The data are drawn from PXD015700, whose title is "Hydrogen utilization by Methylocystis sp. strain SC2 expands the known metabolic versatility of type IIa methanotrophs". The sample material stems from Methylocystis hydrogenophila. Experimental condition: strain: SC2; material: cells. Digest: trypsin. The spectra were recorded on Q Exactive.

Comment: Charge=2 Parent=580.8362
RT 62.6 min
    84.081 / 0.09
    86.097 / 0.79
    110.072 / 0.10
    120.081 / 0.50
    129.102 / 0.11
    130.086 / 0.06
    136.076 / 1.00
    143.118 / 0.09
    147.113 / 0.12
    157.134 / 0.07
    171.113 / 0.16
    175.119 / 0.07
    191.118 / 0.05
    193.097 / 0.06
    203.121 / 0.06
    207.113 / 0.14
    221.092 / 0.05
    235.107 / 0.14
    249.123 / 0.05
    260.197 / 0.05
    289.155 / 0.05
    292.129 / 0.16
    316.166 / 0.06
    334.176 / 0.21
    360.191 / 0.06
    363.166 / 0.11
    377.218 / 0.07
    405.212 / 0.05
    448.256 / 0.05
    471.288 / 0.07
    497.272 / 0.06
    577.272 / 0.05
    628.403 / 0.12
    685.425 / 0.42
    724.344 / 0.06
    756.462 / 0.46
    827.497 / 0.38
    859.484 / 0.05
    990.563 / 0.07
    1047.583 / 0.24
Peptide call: IGYAAGPSALIK 0.99
Chemical formula: C54H89N13O15; Bond coverage: 8 of 11; Measured neutral mass: 1159.658 Da; Order not fixed by the main ion series: P7-L10
Annotated peaks: {"84.081": "imm. K-NH3", "86.097": "imm. L/I", "129.102": "y1-H2O", "130.086": "y1-NH3", "136.076": "imm. Y", "143.118": "a2", "147.113": "y1", "171.113": "b2", "193.097": "int GY-CO", "207.113": "int YA-CO", "221.092": "int GY", "235.107": "int YA", "260.197": "y2", "292.129": "int GYA", "316.166": "b3-H2O", "334.176": "b3", "363.166": "int GYAA", "377.218": "a4", "405.212": "b4", "628.403": "y6", "685.425": "y7", "756.462": "y8", "827.497": "y9", "990.563": "y10", "1047.583": "y11"}